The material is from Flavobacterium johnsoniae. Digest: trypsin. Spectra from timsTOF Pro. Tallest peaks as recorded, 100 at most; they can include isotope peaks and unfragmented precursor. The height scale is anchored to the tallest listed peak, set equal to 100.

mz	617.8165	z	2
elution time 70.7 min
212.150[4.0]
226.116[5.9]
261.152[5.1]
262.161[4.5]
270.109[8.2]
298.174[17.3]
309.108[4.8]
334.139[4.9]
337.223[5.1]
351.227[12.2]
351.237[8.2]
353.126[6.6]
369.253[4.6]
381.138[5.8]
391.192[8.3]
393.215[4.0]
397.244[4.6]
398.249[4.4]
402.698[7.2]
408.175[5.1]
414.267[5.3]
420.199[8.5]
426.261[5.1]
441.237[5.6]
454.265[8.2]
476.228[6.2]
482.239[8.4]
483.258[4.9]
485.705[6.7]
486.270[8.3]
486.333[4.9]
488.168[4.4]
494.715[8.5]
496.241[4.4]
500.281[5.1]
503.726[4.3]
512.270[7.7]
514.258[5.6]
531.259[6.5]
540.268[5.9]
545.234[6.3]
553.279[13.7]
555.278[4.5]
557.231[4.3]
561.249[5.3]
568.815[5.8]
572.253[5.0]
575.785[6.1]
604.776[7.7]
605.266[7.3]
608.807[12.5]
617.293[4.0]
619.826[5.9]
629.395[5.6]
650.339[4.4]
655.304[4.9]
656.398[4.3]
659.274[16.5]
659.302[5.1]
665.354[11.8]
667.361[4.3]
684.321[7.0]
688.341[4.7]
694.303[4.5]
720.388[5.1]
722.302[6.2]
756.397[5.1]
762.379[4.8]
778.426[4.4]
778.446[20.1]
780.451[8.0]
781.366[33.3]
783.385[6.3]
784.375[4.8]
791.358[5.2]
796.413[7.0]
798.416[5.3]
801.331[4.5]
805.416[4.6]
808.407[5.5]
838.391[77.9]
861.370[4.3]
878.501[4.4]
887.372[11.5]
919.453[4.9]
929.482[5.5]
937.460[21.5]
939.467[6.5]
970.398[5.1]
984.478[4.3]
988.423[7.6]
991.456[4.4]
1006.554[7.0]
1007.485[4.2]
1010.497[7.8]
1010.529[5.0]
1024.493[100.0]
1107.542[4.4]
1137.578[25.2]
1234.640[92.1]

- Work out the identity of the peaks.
  y4 = 482.239, y5 = 553.279, y6 = 684.321, y7 = 781.366, y7^2+ = 391.192, y8 = 838.391, y9 = 937.460, y10 = 1024.493, y11 = 1137.578, b3 = 298.174, b4 = 397.244, b5 = 454.265, b10-18 = 939.467, precursor-18^2+ = 608.807

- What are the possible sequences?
  * PLSVGPMAGFMK (confidence 0.99)

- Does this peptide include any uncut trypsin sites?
  No, none.

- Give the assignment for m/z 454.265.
  The peak at m/z 454.265 is b5: the first 5 residues (PLSVG), charge 1+.

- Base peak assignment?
  What appears at m/z 1024.493 is y10, namely the last 10 residues (SVGPMAGFMK), charge 1+.